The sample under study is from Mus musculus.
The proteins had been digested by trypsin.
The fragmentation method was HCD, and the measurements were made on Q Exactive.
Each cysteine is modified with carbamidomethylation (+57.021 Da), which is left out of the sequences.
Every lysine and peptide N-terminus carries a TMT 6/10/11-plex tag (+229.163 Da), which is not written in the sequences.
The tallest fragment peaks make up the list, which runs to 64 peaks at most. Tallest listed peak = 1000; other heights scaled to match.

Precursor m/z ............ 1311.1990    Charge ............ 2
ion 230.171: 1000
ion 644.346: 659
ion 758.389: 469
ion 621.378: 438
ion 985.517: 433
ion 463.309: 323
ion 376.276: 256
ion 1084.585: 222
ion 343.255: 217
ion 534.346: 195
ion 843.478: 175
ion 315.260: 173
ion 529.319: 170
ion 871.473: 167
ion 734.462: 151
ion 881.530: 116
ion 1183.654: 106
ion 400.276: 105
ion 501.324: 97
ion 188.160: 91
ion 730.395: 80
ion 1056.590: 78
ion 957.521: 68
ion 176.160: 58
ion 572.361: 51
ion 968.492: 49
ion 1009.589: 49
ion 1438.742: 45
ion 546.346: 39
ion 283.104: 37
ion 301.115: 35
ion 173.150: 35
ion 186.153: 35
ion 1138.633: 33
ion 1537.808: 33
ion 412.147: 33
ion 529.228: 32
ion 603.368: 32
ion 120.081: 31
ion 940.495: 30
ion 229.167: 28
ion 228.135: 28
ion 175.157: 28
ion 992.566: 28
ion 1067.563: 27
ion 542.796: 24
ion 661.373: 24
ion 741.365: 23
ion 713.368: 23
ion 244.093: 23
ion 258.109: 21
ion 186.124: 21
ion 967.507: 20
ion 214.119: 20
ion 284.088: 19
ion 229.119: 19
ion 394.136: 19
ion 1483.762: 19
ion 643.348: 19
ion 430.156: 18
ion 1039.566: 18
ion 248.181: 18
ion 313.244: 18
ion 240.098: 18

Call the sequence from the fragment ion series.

At charge 2+, a precursor m/z of 1311.1990 gives a neutral mass of 2620.383 Da.

The y-ion series, read from the C-terminus, with a start of 19.018 (water plus a proton):
y1 376.276: +357.258 = K(+229.16)
y2 463.309: +87.033 = S
y3 534.346: +71.037 = A
y4 621.378: +87.032 = S
y5 734.462: +113.084 = L/I
y6 881.530: +147.068 = F
y7 1009.589: +128.059 = Q
y8 1138.633: +129.044 = E
y? 1438.742: +300.109 = a mass that would fit H + Y, or N + W
y? 1537.808: +99.066 = V
Remaining mass between the last y ion and MH+: 1083.58 = a gap, not read here

b series read N-terminus first; origin at a proton (1.007):
b1 343.255: +342.248 = L/I with the terminal +229.16
b2 400.276: +57.021 = G
b3 529.319: +129.043 = E
b4 644.346: +115.027 = D
b5 758.389: +114.043 = N
b6 871.473: +113.084 = L/I
b7 985.517: +114.044 = N
b8 1084.585: +99.068 = V
b9 1183.654: +99.069 = V
b? 1483.762: +300.108 = a mass that would fit H + Y, or N + W

Partial sequence: LGEDNLNVV{300.108}EQFLSASK. L is written for L/I.

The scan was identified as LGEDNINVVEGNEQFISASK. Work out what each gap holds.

The gap of 300.108 is EGN, calculated 300.107.
Calculated mass 2620.375 Da; observed 2620.383 Da.

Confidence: 99%
Ions assigned:
* 230.171 = cleaved tag
* 644.346 = b4
* 758.389 = b5
* 621.378 = y4
* 985.517 = b7
* 463.309 = y2
* 376.276 = y1
* 1084.585 = b8
* 343.255 = b1
* 534.346 = y3
* 843.478 = a6
* 315.260 = a1
* 529.319 = b3
* 871.473 = b6
* 734.462 = y5
* 881.530 = y6
* 1183.654 = b9
* 400.276 = b2
* 501.324 = a3
* 730.395 = a5
* 1056.590 = a8
* 957.521 = a7
* 968.492 = b7-17
* 1009.589 = y7
* 1438.742 = y11
* 283.104 = int(EGN-18)
* 301.115 = int(EGN)
* 1138.633 = y8
* 1537.808 = y12
* 603.368 = y4-18
* 120.081 = immonium F
* 228.135 = int(NI)
* 992.566 = y7-17
* 1067.563 = b8-17
* 741.365 = b5-17
* 244.093 = int(NE)
* 258.109 = int(EQ)
* 186.124 = int(NV-28)
* 967.507 = b7-18
* 214.119 = int(NV)
* 229.119 = int(VE)
* 1483.762 = b12
* 430.156 = int(EGNE)
* 240.098 = int(EQ-18)